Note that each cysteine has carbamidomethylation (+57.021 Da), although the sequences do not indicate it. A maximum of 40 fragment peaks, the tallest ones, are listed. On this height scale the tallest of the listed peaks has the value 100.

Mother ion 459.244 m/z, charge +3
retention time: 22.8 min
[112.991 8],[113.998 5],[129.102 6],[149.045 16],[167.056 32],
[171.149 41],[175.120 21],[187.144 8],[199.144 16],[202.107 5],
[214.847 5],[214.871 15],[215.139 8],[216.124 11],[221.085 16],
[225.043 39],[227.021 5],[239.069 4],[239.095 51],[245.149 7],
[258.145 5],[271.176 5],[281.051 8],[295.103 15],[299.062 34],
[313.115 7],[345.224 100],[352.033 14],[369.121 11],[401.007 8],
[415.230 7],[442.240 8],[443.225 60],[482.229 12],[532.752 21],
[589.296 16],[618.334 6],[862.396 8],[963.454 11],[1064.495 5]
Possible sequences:
#1 VVITTDESNRGGK, 90%
Modifications: none; Molecular formula: C56H98N18O22; Monoisotopic mass: 1374.7103 Da; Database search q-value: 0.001; Species: Saccharomyces cerevisiae; Observed mass: 1374.710 Da
Fragment assignments:
y6 618.334
y8 862.396
y9 963.454
y9++ 482.229
y10 1064.495
y10++ 532.752
y11++ 589.296
b2 199.144
y1-H2O 129.102
a2 171.149

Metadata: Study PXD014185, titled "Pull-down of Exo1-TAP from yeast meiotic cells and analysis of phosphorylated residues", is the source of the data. The sample was obtained from Saccharomyces cerevisiae. Sample conditions: strain: VBD2070; material: meiotic cells; genotype: ndt80 deletion, Exo1-TAP, inducible CDC5; treatment: CDC5 induction; time: 8 h 15 min in meiosis (1 h 15 min after CDC5 induction); medium: sporulation medium; extract: Exo1-TAP pull-down, excised gel band. Proteins were cut into peptides with trypsin. Spectra were acquired by HCD fragmentation; the instrument was Q Exactive HF-X.